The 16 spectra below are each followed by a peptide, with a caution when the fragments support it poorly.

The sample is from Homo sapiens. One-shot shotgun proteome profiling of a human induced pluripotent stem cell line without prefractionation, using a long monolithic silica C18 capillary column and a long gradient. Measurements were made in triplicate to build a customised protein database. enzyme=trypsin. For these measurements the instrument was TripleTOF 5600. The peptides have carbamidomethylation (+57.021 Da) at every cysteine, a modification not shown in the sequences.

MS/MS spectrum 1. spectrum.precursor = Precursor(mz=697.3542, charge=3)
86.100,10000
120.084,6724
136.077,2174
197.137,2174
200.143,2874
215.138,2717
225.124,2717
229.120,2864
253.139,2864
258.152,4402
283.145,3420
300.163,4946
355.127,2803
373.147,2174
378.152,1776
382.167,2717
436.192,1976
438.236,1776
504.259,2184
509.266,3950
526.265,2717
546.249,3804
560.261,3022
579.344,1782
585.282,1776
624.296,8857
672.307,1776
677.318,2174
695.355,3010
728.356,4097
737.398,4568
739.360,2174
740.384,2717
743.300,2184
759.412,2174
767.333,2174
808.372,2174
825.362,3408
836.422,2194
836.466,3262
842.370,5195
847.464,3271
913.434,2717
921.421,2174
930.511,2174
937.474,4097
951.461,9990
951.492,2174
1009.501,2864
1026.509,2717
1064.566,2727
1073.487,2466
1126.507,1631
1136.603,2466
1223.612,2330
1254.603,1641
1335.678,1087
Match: ELEENLNIAIDVIDAYQK (0.90)
Annotation:
136.077 → imm. Y
215.138 → a2
225.124 → b2-H2O
438.236 → y3
509.266 → y4
624.296 → y5
728.356 → b6
825.362 → b7-NH3
836.466 → y7
937.474 → b8-H2O
951.492 → y8
1009.501 → b9-NH3
1026.509 → b9
1064.566 → y9
1254.603 → b11
1335.678 → b12-H2O

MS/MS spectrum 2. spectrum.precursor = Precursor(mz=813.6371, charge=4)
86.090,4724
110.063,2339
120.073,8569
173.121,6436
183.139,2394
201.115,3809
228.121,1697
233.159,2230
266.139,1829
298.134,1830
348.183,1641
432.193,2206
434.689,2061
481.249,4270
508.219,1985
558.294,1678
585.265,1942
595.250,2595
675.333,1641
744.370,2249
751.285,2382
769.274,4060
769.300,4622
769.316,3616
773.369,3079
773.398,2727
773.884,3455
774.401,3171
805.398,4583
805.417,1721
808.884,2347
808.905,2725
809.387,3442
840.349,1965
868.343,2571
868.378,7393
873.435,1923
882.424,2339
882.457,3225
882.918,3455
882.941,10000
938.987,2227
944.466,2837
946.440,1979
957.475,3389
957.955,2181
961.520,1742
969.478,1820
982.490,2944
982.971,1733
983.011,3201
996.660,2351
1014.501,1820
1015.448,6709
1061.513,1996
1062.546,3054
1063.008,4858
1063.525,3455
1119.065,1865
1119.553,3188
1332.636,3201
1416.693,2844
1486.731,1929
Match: NCHAGTQVFLCSLFAPVCLDRPIYPCR (0.90)
Annotation:
298.134 → y4(2+)
434.689 → b8(2+)
481.249 → y7(2+)
508.219 → b9(2+)
585.265 → PVCLD internal
675.333 → y10(2+)
751.285 → b7-H2O
769.300 → b7
773.398 → y12(2+)
805.398 → y6
808.905 → y13(2+)
809.387 → p-NH3(4+)
868.378 → b8
873.435 → y14-H2O(2+)
882.424 → y14(2+)
882.918 → y14(2+) M+1
938.987 → y15(2+)
944.466 → y7-NH3
961.520 → y7
982.490 → y16(2+)
1015.448 → b9
1119.065 → y18(2+)
1332.636 → y10-NH3

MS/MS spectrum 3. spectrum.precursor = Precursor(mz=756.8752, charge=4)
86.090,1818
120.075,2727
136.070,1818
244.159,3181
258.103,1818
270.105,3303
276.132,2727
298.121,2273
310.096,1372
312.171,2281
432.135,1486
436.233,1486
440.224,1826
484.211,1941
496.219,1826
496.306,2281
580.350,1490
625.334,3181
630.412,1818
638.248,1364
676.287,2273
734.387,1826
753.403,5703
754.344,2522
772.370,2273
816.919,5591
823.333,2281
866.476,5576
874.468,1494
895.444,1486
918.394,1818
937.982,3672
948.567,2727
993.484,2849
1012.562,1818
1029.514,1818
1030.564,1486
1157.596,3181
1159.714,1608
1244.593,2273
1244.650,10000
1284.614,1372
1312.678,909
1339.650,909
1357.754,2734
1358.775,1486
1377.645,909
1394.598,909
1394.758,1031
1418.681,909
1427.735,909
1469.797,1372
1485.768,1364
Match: VAANTPSMYSQELFQLSQYLQEALHR (0.90)
Annotation:
276.132 → FQ internal
312.171 → y2
625.334 → y5
734.387 → y12-H2O(2+)
753.403 → y6
754.344 → b8-H2O
772.370 → b8
816.919 → y13(2+)
866.476 → y7
918.394 → b9-NH3
937.982 → y15(2+)
993.484 → y16-NH3(2+)
1157.596 → y9
1284.614 → y21(2+)
1418.681 → y24-H2O(2+)
1485.768 → y12

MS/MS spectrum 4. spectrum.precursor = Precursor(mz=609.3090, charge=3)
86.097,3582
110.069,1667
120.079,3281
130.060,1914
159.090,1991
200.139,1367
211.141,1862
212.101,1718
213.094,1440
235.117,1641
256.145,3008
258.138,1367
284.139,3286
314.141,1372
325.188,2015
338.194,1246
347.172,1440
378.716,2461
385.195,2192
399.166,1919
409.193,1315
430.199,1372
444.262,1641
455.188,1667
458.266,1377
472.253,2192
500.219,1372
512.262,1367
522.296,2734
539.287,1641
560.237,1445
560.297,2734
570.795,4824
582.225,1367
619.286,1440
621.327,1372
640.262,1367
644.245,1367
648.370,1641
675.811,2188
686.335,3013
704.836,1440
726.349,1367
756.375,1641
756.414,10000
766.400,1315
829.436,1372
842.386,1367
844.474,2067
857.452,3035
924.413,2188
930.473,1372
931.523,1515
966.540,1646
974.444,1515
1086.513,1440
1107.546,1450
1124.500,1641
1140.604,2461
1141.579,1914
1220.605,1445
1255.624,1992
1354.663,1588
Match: FPNLVDPWTPHLYAR (0.90)
Annotation:
86.097 → imm. L/I
110.069 → imm. H
120.079 → imm. F
159.090 → imm. W
378.716 → y6(2+)
399.166 → DPW internal
472.253 → b4
522.296 → y4
570.795 → y9(2+)
686.335 → b6
756.414 → y6
857.452 → y7
1140.604 → y9
1255.624 → y10
1354.663 → y11

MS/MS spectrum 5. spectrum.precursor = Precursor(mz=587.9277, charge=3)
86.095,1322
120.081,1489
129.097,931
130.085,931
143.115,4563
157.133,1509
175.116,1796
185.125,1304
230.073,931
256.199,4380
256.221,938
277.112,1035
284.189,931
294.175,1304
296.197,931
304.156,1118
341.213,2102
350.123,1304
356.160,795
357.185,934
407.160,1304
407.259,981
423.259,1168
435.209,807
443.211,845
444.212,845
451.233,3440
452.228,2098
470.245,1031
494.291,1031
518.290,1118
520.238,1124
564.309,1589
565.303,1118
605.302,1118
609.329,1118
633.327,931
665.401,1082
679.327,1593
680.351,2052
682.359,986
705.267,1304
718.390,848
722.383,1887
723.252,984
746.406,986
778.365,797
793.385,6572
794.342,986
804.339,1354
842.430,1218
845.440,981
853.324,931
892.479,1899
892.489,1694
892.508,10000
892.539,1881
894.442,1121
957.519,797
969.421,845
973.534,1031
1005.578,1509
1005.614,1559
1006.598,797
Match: FDIEM[Oxidation]SMRGDIFER (0.50) / FDIEMSM[Oxidation]RGDIFER (0.40)
These differ only in where the modification sits.
Annotation, assuming the first:
86.095 → imm. L/I
120.081 → imm. F
175.116 → y1
304.156 → y2
451.233 → y3
564.309 → y4
679.327 → y5
794.342 → b13(2+)
892.479 → y7

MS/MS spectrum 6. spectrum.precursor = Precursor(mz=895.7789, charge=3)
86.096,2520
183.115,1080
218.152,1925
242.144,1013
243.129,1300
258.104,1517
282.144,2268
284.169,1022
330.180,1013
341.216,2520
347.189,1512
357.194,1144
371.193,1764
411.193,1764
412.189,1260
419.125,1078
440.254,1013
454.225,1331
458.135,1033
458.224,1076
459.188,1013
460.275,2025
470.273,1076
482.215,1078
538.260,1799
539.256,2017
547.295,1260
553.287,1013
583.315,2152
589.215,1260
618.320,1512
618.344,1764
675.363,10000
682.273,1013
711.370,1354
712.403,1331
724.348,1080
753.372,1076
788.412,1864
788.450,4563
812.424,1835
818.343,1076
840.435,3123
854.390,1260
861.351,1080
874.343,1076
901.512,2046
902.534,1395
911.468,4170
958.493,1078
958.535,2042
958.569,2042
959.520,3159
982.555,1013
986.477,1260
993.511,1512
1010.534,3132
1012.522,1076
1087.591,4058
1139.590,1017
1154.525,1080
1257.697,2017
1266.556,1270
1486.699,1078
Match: VLQELQEAVECEGLEGLIGASLEAK (0.99)
Annotation:
86.096 → imm. L/I
218.152 → y2
341.216 → b3
347.189 → y3
371.193 → LQE internal
460.275 → y4
547.295 → y5
618.344 → y6
675.363 → y7
788.450 → y8
840.435 → b7
901.512 → y9
911.468 → b8
958.569 → y10
982.555 → a9
993.511 → b9-NH3
1010.534 → b9
1087.591 → y11
1139.590 → b10
1257.697 → y13

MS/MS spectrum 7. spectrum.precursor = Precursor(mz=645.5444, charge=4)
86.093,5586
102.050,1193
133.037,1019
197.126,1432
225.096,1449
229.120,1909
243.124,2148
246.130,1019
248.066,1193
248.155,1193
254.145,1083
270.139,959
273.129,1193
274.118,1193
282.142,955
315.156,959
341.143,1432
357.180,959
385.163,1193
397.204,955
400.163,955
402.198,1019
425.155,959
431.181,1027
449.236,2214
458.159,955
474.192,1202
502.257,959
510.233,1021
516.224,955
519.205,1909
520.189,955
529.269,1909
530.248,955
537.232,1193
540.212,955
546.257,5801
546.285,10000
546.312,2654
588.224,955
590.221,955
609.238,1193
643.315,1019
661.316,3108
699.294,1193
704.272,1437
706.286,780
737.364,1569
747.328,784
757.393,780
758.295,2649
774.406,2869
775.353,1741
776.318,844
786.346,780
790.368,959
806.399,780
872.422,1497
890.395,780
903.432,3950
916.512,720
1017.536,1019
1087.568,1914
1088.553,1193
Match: MSNWQGAIDSCLEALELDPSNTK (0.90)
Annotation:
357.180 → GAID internal
449.236 → y4
516.224 → SNWQ internal
519.205 → b4
529.269 → y5-NH3
546.285 → y5
643.315 → y6-H2O
661.316 → y6
704.272 → b6
758.295 → b7-NH3
774.406 → y7
903.432 → y8
1087.568 → y10

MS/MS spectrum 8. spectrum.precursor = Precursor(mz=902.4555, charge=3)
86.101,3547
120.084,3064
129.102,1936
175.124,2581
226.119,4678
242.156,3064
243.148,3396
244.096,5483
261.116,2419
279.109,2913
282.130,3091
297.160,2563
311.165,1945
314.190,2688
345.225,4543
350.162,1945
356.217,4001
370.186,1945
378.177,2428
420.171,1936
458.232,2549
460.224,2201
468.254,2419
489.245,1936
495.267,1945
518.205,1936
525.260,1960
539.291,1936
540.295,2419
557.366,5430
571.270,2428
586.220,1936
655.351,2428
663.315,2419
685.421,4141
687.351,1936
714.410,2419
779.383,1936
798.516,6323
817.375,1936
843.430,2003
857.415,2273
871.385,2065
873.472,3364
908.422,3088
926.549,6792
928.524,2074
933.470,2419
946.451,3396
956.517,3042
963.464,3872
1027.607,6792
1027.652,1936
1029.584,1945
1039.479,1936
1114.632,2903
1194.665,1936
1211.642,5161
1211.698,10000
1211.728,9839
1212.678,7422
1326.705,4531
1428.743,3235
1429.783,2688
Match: DQLCSLVFMALTDPSTQLQLVGIR (0.90)
Annotation:
120.084 → imm. F
244.096 → b2
345.225 → y3
460.224 → CSLV internal
557.366 → y5
586.220 → b5-H2O
655.351 → y12-NH3(2+)
714.410 → y13(2+)
798.516 → y7
946.451 → b8-NH3
963.464 → b8
1027.607 → y9
1194.665 → y11-NH3
1211.698 → y11

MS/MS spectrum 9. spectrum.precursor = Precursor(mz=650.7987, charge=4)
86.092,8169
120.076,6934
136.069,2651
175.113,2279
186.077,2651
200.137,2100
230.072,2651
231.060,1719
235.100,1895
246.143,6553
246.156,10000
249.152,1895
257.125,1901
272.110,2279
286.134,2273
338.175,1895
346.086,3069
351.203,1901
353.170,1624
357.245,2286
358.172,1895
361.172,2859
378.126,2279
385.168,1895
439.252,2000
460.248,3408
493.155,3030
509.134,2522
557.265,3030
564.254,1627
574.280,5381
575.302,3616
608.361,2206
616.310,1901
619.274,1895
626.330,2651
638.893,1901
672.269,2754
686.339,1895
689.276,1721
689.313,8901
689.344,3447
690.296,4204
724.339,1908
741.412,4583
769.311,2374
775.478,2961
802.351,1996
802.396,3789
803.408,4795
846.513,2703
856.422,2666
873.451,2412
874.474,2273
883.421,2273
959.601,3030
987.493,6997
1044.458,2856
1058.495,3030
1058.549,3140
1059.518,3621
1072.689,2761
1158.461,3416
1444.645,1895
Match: IYDDDFFQNLDGVANALDNVDAR (0.90)
Annotation:
246.156 → y2
257.125 → ANA internal
346.086 → DDD internal
378.126 → DDF internal
460.248 → y4
493.155 → DDDF internal
557.265 → y5-NH3
689.313 → y6
769.311 → b6
802.396 → y7
856.422 → y8-NH3
873.451 → y8
987.493 → y9
1158.461 → b9

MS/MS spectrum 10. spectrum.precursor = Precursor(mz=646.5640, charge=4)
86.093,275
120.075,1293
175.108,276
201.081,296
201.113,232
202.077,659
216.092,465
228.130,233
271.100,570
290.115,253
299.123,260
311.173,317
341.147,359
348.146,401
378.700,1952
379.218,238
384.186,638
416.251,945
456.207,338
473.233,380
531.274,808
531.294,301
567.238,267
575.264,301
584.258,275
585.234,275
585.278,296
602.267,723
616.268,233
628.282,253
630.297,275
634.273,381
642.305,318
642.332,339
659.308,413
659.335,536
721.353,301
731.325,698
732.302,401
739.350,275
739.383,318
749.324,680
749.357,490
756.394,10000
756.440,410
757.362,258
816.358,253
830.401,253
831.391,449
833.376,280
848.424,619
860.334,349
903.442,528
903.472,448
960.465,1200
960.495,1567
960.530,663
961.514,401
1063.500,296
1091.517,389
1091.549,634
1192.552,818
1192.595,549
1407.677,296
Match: NSSLAEFVQSLSQTMGFPQDQIR (0.99)
Annotation:
271.100 → b3-H2O
341.147 → PQD internal
378.700 → y6(2+)
384.186 → b4-H2O
456.207 → b5-NH3
473.233 → b5
531.294 → y4
584.258 → b6-H2O
602.267 → b6
642.305 → p-NH3(4+)
642.332 → y5-NH3
659.335 → y5
721.353 → a7
731.325 → b7-H2O
739.383 → y6-NH3
749.357 → b7
756.394 → y6
830.401 → b8-H2O
831.391 → b8-NH3
848.424 → b8
903.472 → y7
960.495 → y8
1063.500 → b10
1091.517 → y9
1091.549 → y19(2+)
1192.595 → y10
1407.677 → y12

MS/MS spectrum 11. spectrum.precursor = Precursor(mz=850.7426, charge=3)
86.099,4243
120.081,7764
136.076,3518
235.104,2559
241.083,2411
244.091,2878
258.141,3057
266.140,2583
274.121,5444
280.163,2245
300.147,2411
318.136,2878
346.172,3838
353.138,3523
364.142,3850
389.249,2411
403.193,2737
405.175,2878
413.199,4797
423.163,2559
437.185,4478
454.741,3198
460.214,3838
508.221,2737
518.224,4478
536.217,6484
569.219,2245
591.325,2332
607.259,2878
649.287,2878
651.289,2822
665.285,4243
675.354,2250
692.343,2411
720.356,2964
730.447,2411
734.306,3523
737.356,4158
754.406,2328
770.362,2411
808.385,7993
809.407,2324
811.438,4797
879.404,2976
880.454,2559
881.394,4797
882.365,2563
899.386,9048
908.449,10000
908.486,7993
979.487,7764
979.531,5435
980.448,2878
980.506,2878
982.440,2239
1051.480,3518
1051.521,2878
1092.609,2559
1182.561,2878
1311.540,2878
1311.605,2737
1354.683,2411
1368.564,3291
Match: DPSAFFSFPVTDFIAPGYSMIIK (0.90)
Annotation:
86.099 → imm. L/I
120.081 → imm. F
136.076 → imm. Y
353.138 → b4-H2O
403.193 → PSAF internal
405.175 → PGYS internal
413.199 → PVTD internal
454.741 → y8(2+)
518.224 → b5
536.217 → PGYSM internal
665.285 → b6
734.306 → b7-H2O
754.406 → y6
811.438 → y7
881.394 → b8-H2O
899.386 → b8
908.486 → y8
979.531 → y9
1092.609 → y10
1311.605 → b12
1354.683 → y12

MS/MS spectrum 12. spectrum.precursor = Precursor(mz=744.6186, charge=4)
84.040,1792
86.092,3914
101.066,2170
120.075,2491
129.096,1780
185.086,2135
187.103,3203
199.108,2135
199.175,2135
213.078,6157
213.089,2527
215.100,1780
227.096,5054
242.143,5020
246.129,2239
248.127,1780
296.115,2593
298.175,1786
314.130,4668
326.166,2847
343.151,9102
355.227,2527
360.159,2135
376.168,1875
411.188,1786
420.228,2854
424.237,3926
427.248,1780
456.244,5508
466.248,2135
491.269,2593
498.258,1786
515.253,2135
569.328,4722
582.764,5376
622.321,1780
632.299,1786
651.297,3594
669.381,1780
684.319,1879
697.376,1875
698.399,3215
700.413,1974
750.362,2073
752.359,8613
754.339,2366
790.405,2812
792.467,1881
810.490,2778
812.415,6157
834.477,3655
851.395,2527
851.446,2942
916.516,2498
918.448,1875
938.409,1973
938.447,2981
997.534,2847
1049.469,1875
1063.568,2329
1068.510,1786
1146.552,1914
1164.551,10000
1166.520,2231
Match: DVQLLQLCLQQFPDIPESVTCACLK (0.90)
Annotation:
215.100 → b2
420.228 → y3
456.244 → b4
491.269 → y4
569.328 → b5
582.764 → y10(2+)
651.297 → y5
697.376 → b6
792.467 → b7-H2O
851.395 → y7
938.447 → y8
1049.469 → y9-H2O
1164.551 → y10

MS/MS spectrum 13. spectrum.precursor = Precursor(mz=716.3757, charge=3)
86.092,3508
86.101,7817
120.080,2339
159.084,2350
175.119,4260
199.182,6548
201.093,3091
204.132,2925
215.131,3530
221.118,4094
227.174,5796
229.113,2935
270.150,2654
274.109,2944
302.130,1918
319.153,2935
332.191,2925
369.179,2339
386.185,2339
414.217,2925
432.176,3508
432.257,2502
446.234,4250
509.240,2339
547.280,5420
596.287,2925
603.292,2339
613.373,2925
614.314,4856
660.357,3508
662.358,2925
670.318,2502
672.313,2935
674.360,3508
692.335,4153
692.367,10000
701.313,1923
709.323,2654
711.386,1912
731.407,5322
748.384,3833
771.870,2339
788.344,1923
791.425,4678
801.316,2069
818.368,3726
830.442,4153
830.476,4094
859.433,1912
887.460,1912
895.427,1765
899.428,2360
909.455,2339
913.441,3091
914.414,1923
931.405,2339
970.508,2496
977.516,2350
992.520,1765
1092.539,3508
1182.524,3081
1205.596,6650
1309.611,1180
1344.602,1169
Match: LITTNDCILSSVVALTNGAGK (0.90)
Annotation:
199.182 → a2
204.132 → y2
227.174 → b2
332.191 → y4
446.234 → y5
547.280 → y6
660.357 → y7
731.407 → y8
818.368 → b7
830.476 → y9
913.441 → b8-H2O
914.414 → b8-NH3

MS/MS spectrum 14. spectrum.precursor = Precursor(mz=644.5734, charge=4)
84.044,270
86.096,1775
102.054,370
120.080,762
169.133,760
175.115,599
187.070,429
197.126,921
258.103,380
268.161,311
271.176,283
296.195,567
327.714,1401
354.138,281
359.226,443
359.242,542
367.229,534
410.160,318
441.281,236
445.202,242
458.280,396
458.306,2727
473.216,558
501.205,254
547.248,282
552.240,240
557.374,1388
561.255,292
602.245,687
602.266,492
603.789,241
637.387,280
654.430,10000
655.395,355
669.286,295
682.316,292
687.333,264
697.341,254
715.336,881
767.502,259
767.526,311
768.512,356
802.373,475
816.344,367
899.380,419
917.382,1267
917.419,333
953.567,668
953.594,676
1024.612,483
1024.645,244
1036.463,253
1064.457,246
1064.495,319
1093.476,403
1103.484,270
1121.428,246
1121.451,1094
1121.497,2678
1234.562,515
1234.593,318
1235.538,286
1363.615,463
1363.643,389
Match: TFSHELSDFGLESTAGEIPVVAIR (0.99)
Annotation:
84.044 → imm. E-H2O
86.096 → imm. L/I
102.054 → imm. E
120.080 → imm. F
169.133 → PV-CO internal
187.070 → GE internal
197.126 → PV internal
271.176 → y2-NH3
296.195 → PVV internal
327.714 → y6(2+)
354.138 → SHE internal
359.242 → y3
441.281 → y4-NH3
458.306 → y4
473.216 → b4
501.205 → FSHE internal
552.240 → b10-H2O(2+)
557.374 → y5
561.255 → b10(2+)
602.266 → b5
654.430 → y6
682.316 → b12(2+)
697.341 → b6-H2O
715.336 → b6
767.502 → y7
802.373 → b7
899.380 → b8-H2O
917.382 → b8
953.567 → y9
1024.612 → y10
1064.457 → b9
1103.484 → b10-H2O
1121.497 → b10
1234.562 → b11
1363.615 → b12

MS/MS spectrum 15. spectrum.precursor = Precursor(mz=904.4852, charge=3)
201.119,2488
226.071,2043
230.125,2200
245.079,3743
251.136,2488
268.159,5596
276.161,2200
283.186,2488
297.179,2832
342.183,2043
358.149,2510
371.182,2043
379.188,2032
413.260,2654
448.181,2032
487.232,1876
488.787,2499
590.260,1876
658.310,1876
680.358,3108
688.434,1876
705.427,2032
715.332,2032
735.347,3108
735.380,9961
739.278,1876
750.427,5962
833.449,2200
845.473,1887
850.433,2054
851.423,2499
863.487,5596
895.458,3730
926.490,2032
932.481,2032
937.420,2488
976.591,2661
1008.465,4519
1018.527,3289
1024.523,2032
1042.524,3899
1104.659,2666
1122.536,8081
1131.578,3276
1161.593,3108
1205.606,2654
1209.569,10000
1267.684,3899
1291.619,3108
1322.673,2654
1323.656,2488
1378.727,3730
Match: TLGPNPGLILQALTLSNASDGFNLER (0.90)
Annotation:
735.380 → y6
750.427 → b8
845.473 → b9-H2O
863.487 → b9
937.420 → y8
976.591 → b10
1008.465 → y9
1104.659 → b11
1122.536 → y10
1209.569 → y11

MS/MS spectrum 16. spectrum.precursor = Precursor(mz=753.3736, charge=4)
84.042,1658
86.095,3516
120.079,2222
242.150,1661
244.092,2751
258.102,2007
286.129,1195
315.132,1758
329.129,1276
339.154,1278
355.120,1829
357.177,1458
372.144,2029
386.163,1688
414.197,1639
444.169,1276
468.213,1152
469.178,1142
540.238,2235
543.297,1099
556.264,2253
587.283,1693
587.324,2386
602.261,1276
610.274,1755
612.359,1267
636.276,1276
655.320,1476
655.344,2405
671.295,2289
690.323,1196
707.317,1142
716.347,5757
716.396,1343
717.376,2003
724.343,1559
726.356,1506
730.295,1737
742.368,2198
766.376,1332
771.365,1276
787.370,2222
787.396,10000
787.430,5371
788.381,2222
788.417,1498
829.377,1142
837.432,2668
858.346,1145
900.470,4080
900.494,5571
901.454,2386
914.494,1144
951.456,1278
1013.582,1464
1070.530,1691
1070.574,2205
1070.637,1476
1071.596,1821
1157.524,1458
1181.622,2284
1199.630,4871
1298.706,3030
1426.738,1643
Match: ALQDQVSIQSADAQEQVEGLLAENNALR (0.90)
Annotation:
86.095 → imm. L/I
357.177 → LQD internal
386.163 → QEQ internal
414.197 → QVEG internal
444.169 → DAQE internal
556.264 → b5
587.324 → y5
655.344 → b6
742.368 → b7
787.396 → y7
837.432 → b8-H2O
900.494 → y8
1013.582 → y9
1070.530 → b10
1070.574 → y10
1181.622 → y11-H2O
1199.630 → y11
1298.706 → y12
1426.738 → y13